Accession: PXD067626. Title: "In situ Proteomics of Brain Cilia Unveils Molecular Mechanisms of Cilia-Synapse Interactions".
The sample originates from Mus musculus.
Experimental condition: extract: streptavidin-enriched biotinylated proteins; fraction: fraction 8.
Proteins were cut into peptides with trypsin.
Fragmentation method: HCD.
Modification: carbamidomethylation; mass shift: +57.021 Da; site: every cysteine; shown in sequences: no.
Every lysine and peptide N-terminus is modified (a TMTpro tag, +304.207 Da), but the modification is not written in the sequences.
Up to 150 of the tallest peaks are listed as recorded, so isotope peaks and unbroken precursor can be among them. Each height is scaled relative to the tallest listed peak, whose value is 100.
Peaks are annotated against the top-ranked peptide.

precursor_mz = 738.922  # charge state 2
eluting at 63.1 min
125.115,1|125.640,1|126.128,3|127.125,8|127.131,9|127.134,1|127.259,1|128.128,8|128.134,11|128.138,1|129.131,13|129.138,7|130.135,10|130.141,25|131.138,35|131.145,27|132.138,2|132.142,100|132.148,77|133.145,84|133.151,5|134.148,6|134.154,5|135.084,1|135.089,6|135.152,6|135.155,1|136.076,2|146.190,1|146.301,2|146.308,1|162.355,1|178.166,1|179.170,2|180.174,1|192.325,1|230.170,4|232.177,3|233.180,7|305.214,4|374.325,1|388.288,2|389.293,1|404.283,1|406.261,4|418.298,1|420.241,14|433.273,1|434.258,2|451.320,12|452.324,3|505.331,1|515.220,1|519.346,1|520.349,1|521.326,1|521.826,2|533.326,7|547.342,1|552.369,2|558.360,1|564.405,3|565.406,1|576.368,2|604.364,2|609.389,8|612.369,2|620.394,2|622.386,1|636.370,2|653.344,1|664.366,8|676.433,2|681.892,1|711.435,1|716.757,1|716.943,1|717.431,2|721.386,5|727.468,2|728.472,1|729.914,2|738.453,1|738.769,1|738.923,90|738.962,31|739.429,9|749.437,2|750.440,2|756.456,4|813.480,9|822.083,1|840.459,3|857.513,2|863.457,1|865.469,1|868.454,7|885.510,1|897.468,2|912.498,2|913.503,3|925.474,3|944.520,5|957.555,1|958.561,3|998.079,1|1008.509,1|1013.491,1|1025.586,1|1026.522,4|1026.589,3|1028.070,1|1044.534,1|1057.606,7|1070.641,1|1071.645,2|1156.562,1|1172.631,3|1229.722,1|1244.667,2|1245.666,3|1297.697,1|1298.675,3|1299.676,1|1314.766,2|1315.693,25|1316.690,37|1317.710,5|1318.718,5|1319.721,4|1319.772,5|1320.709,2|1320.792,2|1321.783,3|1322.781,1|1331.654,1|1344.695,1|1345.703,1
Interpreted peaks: 451.320 is y1 | 552.369 is y2 | 609.389 is y3 | 756.456 is y4 | 813.480 is y5 | 944.520 is y6 | 1057.606 is y7 | 420.241 is b1 | 533.326 is b2 | 664.366 is b3 | 721.386 is b4 | 868.454 is b5 | 925.474 is b6 | 1026.522 is b7 | 1008.509 is b7-18 | 505.331 is a2 | 636.370 is a3 | 840.459 is a5 | 729.914 is p-18^2 | 738.923 is p^2 | 305.214 is tag ion | 126.128 is reporter | 127.125 is reporter | 127.131 is reporter | 127.134 is reporter | 128.128 is reporter | 128.134 is reporter | 128.138 is reporter | 129.131 is reporter | 129.138 is reporter | 130.135 is reporter | 130.141 is reporter | 131.138 is reporter | 131.145 is reporter | 132.138 is reporter | 132.142 is reporter | 132.148 is reporter | 133.145 is reporter | 133.151 is reporter | 134.148 is reporter | 134.154 is reporter | 135.152 is reporter | 135.155 is reporter | 452.324 is y1 iso1 | 739.429 is p^2 iso1
Possible identities:
1. DLMGFGTK 0.99
Theoretical neutral mass: 1475.8303 Da | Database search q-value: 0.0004 | Residues the ladder does not order: none